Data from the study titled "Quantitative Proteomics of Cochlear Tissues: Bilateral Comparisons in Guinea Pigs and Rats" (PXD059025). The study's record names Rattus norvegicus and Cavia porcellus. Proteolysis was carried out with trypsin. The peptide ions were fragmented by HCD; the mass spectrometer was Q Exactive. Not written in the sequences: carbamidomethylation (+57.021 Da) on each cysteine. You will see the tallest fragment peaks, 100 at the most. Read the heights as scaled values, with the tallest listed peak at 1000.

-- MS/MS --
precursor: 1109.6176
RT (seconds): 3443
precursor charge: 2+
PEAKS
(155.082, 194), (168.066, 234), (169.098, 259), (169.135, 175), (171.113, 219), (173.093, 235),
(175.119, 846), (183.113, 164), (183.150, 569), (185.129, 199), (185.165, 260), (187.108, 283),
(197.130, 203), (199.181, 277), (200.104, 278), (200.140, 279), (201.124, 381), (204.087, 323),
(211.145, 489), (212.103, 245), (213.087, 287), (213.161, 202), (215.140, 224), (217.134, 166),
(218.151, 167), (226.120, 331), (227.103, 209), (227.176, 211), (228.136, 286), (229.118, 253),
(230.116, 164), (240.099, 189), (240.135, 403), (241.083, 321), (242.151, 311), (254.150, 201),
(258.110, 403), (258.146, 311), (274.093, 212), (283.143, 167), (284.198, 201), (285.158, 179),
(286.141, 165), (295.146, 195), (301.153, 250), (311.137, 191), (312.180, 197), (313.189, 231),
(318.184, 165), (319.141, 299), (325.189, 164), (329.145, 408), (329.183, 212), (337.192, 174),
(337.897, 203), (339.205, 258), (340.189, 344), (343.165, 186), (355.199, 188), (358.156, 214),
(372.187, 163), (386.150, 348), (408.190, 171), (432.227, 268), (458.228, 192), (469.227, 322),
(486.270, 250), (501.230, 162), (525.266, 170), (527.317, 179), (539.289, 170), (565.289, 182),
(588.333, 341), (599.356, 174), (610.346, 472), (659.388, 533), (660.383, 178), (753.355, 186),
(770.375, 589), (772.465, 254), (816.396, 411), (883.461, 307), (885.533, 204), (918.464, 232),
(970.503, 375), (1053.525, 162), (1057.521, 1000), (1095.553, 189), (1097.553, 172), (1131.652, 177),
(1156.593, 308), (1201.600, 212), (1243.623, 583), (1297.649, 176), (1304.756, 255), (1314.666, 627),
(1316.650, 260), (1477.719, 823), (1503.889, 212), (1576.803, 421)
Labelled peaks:
218.151,y(2) +AK
588.333,y(5) +LQE
659.388,y(6) +A
772.465,y(7) +I
885.533,y(8) +L
1503.889,y(14)
173.093,b(2) +TA
301.153,b(3) +Q
501.230,b(5) +EA
200.140,y(2)-H2O
201.124,y(2)-NH3
329.183,y(3)-H2O
458.228,y(4)-NH3
155.082,b(2)-H2O
283.143,b(3)-H2O
1316.650,b(13)-NH3
Assignment: TAQEADVSLTAFVLIALQEAK (0.90)
Modifications: none | Error: +14.1 ppm | Cleavages seen: 9 of 20 | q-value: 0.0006 | Source protein: Complement C3 (C3, P12387) | Protein's organism: Cavia porcellus | Precursor neutral mass: 2217.221 Da | Residues the ladder does not order: T1-A2, E4-A5, D6-V7, S8-V13, L17-E19, A20-K21